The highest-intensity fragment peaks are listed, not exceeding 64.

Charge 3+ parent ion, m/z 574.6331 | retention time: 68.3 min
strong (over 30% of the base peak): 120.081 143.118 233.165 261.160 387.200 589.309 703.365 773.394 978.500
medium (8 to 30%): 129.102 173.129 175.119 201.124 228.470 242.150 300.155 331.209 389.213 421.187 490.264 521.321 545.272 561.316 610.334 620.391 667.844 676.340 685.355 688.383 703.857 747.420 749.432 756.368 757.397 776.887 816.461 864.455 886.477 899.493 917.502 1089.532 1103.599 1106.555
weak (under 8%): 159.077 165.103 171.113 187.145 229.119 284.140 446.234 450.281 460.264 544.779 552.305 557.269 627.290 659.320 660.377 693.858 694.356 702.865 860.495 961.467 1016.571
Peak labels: y1 +R (175.119), y3 +GV (331.209), y4 +D (446.234), y6 +KE (703.365), y7 +L (816.461), y8 +T (917.502), y9 +V (1016.571), y10 +S (1103.599), y10^2 (552.305), y13^2 +N[Ammonia-loss]GF (702.865), b2 +GI (171.113), y5-18 (557.269), y6-18 (685.355), y8-18 (899.493), y13-18^2 (693.858), a2 (143.118), Imm-F (120.081), y13-18^2 13C (694.356)
Putative peptide: GIFN[Ammonia-loss]GFSVTLKEDGVR
Conf.: likely
Precursor neutral mass: 1720.877 Da

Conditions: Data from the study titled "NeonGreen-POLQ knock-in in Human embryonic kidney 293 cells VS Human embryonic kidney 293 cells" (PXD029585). The sample under study is from Homo sapiens. Conditions of this sample: strain: HEK-293T; material: nuclear extract; extract: mNeonGreen-Trap immunoprecipitation. Digestion of the proteins employed trypsin. Spectra were acquired by HCD fragmentation; the instrument was Orbitrap Exploris 480.